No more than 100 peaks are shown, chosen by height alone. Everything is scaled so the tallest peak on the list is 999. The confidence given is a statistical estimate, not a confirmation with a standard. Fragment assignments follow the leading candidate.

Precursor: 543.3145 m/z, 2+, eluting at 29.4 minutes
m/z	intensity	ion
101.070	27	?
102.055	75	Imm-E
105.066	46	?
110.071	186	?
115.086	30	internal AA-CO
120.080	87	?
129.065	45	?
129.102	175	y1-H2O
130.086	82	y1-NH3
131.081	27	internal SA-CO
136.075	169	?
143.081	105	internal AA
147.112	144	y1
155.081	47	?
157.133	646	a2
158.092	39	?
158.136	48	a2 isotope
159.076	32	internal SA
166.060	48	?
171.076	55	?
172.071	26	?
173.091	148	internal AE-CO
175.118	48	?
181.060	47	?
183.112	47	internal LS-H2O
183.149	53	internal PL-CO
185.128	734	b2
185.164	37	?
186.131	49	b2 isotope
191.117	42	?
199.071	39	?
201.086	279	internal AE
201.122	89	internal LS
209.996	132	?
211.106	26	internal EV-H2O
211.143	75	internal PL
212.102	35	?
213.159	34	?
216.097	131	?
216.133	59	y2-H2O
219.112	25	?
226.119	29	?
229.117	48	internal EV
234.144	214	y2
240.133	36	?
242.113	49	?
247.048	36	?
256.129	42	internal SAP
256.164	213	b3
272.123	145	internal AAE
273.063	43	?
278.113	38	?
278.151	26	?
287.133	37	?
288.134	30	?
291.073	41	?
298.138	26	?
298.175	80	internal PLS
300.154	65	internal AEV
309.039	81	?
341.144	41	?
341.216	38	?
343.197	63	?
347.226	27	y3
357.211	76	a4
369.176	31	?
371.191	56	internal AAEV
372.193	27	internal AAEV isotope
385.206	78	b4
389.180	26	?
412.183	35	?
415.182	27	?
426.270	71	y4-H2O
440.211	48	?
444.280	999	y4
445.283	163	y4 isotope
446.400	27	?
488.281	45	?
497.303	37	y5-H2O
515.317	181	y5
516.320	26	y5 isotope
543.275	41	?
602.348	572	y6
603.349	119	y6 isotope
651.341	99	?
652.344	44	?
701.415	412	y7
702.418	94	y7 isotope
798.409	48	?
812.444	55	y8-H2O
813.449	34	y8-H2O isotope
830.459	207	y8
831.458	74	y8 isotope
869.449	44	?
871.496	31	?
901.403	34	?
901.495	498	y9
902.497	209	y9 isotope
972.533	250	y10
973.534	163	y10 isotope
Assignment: IAAEVSAPLSK [99%]
Matched intensity: 76%; Backbone bonds with an ion: 10 of 10; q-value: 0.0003; Protein: Flotillin-2a-like (LOC116288931, A0A6P8H8U5); Location: 367-377; Neutral mass: 1084.614 Da

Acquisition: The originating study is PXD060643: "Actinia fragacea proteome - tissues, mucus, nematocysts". Sample: Actinia fragacea. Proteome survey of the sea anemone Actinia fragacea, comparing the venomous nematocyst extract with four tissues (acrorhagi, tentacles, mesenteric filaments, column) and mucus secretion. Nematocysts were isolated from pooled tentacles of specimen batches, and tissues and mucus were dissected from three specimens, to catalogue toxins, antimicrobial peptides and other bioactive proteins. Protease for the digest: trypsin. The mass spectrometer used for acquisition was Q Exactive HF.